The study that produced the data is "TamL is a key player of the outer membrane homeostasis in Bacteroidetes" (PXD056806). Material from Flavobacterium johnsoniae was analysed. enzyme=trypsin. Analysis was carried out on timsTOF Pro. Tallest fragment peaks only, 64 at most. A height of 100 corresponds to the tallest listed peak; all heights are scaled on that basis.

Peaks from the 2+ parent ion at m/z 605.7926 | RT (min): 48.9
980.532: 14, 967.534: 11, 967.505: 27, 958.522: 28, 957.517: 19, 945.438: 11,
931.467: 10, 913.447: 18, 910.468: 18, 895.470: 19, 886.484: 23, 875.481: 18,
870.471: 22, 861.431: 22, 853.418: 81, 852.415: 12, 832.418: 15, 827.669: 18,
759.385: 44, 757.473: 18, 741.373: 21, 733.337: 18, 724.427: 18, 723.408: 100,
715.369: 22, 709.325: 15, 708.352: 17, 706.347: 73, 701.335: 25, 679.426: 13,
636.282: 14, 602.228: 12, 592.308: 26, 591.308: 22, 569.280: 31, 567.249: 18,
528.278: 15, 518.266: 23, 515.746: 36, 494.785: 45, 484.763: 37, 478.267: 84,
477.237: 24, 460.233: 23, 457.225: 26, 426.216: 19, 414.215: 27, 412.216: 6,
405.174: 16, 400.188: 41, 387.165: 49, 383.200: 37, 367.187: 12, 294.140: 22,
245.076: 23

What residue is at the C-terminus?
K, that is, lysine.

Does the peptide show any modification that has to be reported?
No, nothing to report.

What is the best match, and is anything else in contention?
DEIFNNPYAK
Probability correct: 99%

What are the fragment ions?
- 245.076: b2
- 478.267: y4
- 592.308: y5
- 706.347: y6
- 853.418: y7